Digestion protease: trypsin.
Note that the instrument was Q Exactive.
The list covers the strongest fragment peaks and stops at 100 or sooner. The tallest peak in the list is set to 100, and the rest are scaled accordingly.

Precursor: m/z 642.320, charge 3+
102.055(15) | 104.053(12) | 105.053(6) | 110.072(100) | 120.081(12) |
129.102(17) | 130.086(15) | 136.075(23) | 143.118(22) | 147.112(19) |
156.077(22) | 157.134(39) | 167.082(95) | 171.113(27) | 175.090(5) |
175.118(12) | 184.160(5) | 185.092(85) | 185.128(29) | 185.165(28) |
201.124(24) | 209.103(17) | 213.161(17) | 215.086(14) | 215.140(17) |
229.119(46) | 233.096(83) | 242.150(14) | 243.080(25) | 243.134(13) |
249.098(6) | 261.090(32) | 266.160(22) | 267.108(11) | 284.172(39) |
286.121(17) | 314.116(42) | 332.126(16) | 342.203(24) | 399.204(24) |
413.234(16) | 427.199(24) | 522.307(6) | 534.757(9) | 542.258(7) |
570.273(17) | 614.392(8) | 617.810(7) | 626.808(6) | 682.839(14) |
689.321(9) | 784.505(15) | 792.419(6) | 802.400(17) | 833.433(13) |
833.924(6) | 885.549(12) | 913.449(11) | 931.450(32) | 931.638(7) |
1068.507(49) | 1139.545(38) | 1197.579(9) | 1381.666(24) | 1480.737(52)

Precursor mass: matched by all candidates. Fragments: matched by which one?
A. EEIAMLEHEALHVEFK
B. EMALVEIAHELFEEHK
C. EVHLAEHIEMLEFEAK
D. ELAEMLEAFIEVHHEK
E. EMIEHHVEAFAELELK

B. b and y ion matches: 2 for A, 15 for B, 2 for C, 2 for D and 2 for E.

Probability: 99%
Assignments: 102.055 (a(1)), 104.053 (M immonium), 110.072 (H immonium), 120.081 (F immonium), 129.102 (y(1)-H2O), 130.086 (y(1)-NH3), 147.112 (y(1)), 157.134 (internal AL-CO), 185.128 (internal AL), 185.165 (internal LV-CO), 201.124 (internal VE-CO), 209.103 (internal AH), 213.161 (internal LV), 215.140 (internal EI-CO), 229.119 (internal VE), 233.096 (a(2)), 243.080 (b(2)-H2O), 243.134 (internal EI), 249.098 (internal HE-H2O), 261.090 (b(2)), 266.160 (y(2)-H2O), 267.108 (internal HE), 284.172 (y(2)), 314.116 (b(3)-H2O), 332.126 (b(3)), 342.203 (internal LVE), 427.199 (b(4)-H2O), 534.757 (y(8)²⁺), 542.258 (y(4)), 570.273 (y(9)²⁺), 617.810 (y(10)-H2O²⁺), 626.808 (y(10)²⁺), 689.321 (y(5)), 802.400 (y(6)), 913.449 (y(7)-H2O), 931.450 (y(7)), 1068.507 (y(8)), 1139.545 (y(9)), 1381.666 (y(11)), 1480.737 (y(12))